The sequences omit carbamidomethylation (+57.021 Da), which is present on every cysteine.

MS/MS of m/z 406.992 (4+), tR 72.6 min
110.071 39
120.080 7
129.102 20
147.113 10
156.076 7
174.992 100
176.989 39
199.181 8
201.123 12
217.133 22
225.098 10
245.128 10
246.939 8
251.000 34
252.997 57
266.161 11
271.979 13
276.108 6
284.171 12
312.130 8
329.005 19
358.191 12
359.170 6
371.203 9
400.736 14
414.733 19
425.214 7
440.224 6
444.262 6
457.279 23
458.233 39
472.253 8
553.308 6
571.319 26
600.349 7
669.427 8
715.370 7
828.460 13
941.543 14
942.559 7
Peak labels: 110.071: immonium H, 120.080: immonium F, 129.102: y1-H2O, 147.113: y1, 217.133: a2, 245.128: b2, 266.161: y2-H2O, 284.171: y2, 312.130: internal SSH, 358.191: b7++, 359.170: b4, 371.203: y3, 414.733: b8++, 425.214: internal LSSH, 440.224: y4-H2O, 444.262: a5, 458.233: y4, 472.253: b5, 553.308: y5-H2O, 571.319: y5, 600.349: b6, 715.370: b7, 828.460: b8, 941.543: b9
Interpretation: PFGGLKDILILSSHK
Conf.: 99%
Elemental formula: C76H125N19O20 | Matched intensity: 47% | Bonds covered: 12 of 14 | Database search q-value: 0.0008 | From protein: Zinc finger protein 638 (ZNF638, Q14966) | Species: Homo sapiens | Neutral mass: 1623.939 Da

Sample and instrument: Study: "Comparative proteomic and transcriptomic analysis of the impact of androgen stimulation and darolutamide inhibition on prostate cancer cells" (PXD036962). The origin of the sample is Homo sapiens. Sample details: strain: VCaP; material: prostate cancer cell line. The protease here was trypsin. Instrument: Q Exactive Plus; fragmentation: HCD.